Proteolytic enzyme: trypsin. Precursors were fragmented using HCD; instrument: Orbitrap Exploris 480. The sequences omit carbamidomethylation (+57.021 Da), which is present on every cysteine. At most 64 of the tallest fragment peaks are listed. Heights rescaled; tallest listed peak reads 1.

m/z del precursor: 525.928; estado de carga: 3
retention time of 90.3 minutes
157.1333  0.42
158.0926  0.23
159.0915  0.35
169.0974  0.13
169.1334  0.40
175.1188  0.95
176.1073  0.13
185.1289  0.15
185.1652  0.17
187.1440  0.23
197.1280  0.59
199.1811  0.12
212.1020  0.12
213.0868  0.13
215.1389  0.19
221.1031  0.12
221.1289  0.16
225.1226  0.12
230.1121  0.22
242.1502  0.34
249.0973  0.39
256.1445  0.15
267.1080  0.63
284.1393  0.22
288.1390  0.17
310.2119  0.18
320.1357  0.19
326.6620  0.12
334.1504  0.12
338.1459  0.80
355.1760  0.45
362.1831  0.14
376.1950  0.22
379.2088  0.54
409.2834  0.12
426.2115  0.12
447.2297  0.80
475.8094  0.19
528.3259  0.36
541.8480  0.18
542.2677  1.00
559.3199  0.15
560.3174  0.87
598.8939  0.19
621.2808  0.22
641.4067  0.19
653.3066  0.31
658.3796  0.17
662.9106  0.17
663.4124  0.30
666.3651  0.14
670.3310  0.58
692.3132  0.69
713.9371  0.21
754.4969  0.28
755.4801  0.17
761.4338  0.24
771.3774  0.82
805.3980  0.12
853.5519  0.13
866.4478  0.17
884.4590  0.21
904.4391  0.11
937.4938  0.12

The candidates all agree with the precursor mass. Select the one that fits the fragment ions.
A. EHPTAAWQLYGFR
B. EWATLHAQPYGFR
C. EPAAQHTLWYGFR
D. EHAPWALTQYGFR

Candidate D.

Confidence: 0.99
Peak annotations:
542.2677	y4
175.1188	y1
771.3774	y6
338.1459	b3
692.3132	b6
267.1080	b2
197.1280	internal-LT-18
670.3310	y5
379.2088	y3
355.1760	internal-APW
157.1333	internal-AL-28
249.0973	b2-18
159.0915	imm(W)
653.3066	y5-17
158.0926	y1-17
187.1440	internal-LT-28
284.1393	internal-PW
230.1121	internal-TQ
621.2808	b5
884.4590	y7
320.1357	b3-18
215.1389	internal-LT
866.4478	y7-18
185.1289	internal-AL
256.1445	internal-PW-28
362.1831	y3-17
169.0974	internal-AP
937.4938	y8-18
426.2115	internal-APWA
805.3980	b7
212.1020	internal-TQ-18
Apparently also in the isolation window: DKLLFDDGIIANSR, charge 3, m/z 526.28; its peaks: y3 376.1950, y4 447.2297, y5 560.3174, b8 904.4391